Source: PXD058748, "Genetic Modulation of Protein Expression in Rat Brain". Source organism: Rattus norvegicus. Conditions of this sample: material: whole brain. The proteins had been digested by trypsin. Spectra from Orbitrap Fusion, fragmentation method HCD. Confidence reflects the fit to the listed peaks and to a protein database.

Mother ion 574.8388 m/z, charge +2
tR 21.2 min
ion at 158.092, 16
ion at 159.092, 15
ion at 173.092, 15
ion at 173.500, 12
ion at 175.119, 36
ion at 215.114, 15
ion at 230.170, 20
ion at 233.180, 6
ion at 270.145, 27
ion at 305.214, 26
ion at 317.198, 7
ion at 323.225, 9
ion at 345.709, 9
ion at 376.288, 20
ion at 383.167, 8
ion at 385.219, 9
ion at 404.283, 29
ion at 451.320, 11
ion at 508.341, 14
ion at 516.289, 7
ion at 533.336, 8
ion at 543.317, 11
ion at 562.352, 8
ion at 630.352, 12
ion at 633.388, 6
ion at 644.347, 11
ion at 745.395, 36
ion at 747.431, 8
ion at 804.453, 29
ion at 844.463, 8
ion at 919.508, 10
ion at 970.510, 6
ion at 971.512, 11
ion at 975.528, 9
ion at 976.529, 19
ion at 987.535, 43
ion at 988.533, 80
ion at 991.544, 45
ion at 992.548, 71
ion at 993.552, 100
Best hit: [+304.2071]-VTGGANLGR (0.80) / [+304.2071]-VTGAGNLGR (0.15)
Precursor neutral mass: 1147.663 Da
Peaks accounted for under the best match: 158.092 = y1-NH3; 175.119 = y1; 215.114 = y2-NH3; 305.214 = cleaved tag; 376.288 = a1; 404.283 = b1; 562.352 = b3; 644.347 = y7; 745.395 = y8; 804.453 = b6